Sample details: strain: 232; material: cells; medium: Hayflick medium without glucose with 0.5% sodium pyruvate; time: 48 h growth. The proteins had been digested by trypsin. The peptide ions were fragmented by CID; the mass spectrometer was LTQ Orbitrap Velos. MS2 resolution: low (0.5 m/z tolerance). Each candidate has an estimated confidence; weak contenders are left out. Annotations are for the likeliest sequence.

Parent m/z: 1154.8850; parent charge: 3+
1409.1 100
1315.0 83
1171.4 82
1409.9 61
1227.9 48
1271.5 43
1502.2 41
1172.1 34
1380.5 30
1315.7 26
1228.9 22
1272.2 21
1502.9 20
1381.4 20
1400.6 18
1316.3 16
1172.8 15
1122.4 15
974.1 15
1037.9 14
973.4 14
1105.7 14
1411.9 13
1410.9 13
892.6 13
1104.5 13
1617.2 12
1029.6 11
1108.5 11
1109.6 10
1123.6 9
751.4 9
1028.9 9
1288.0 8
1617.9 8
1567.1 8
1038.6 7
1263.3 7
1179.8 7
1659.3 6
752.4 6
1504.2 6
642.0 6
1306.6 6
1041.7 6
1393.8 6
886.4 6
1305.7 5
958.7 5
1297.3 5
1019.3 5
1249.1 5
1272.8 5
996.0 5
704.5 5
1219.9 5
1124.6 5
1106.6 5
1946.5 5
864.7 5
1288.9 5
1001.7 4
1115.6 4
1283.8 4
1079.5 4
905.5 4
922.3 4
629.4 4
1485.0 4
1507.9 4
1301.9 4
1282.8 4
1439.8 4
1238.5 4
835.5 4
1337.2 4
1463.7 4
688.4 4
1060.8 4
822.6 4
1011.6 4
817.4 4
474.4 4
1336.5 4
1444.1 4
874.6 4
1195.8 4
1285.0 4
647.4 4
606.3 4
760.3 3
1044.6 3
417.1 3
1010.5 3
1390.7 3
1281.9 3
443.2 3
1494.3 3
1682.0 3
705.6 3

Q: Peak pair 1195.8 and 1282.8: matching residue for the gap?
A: The observed gap, 87.0, agrees with the residue mass of serine (S), 87.0.

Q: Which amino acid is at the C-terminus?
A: Lysine [K].

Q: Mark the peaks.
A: 443.2 = b4-H2O, 629.4 = b5-H2O, 647.4 = b5, 704.5 = b6, 751.4 = y6, 817.4 = b7-H2O, 835.5 = b7, 864.7 = y7, 922.3 = b8, 973.4 = y16²⁺, 1011.6 = y8, 1028.9 = y17-NH3²⁺ or y17-H2O²⁺, 1037.9 = y17²⁺, 1104.5 = b10-H2O, 1108.5 = y9, 1122.4 = b10, 1123.6 = b10 iso1, 1171.4 = y20²⁺, 1195.8 = y10, 1227.9 = y21²⁺, 1271.5 = y22²⁺, 1282.8 = y11, 1315.0 = y23²⁺, 1380.5 = y24²⁺, 1393.8 = y12-NH3, 1409.1 = y25²⁺, 1617.2 = y28²⁺

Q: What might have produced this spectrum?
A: MVTEWGMSSLGPIQYEQDQSSPFLGRDYIK
Chance of being right: 0.99
Runners-up: n/a